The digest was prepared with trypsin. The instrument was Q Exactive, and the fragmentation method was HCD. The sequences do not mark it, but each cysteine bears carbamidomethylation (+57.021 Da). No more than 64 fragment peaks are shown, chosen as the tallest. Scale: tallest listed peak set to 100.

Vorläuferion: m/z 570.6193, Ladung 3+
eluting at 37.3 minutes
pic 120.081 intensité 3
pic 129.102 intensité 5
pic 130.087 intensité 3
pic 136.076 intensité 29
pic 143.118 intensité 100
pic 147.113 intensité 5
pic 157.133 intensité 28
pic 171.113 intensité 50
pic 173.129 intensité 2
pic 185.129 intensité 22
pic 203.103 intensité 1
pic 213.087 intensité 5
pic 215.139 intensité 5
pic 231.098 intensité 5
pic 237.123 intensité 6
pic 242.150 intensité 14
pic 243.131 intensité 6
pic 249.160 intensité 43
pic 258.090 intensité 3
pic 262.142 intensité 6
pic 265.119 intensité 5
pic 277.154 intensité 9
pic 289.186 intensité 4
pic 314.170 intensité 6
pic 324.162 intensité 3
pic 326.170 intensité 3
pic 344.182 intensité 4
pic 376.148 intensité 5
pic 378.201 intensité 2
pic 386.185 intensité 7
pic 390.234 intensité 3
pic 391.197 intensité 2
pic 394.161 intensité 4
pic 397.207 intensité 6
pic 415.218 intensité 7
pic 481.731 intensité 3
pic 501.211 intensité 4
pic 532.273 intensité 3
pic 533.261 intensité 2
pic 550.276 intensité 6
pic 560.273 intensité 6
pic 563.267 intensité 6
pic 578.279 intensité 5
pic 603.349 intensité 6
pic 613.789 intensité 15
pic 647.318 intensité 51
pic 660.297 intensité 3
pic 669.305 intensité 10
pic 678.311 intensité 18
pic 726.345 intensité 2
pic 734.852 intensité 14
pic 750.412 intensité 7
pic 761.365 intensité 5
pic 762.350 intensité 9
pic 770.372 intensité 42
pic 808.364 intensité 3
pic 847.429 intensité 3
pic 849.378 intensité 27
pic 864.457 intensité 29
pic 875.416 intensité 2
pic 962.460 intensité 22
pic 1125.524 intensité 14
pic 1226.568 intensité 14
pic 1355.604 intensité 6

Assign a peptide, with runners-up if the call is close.
AVALETYLSDPCKDK, probability 99%

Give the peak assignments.
147.113: y1, 262.142: y2, 390.234: y3, 647.318: y5, 324.162: y5++, 762.350: y6, 849.378: y7, 962.460: y8, 481.731: y8++, 1125.524: y9, 563.267: y9++, 1226.568: y10, 613.789: y10++, 1355.604: y11, 678.311: y11++, 734.852: y12++, 770.372: y13++, 171.113: b2, 242.150: b3, 129.102: y1-H2O, 130.087: y1-NH3, 669.305: y11-H2O++, 726.345: y12-NH3++, 761.365: y13-H2O++, 143.118: a2, 157.133: internal-AL-CO, 185.129: internal-AL, 203.103: internal-ET-CO, 213.087: internal-DP, 215.139: internal-LE-CO, 231.098: internal-ET, 237.123: internal-TY-CO, 243.131: internal-LE, 249.160: internal-YL-CO, 258.090: internal-PC, 265.119: internal-TY, 277.154: internal-YL, 314.170: internal-ALE, 326.170: internal-LET-H2O, 344.182: internal-LET, 376.148: internal-ETY-H2O, 378.201: internal-TYL, 386.185: internal-PCK, 394.161: internal-ETY, 415.218: internal-ALET, 501.211: internal-DPCK, 136.076: immonium Y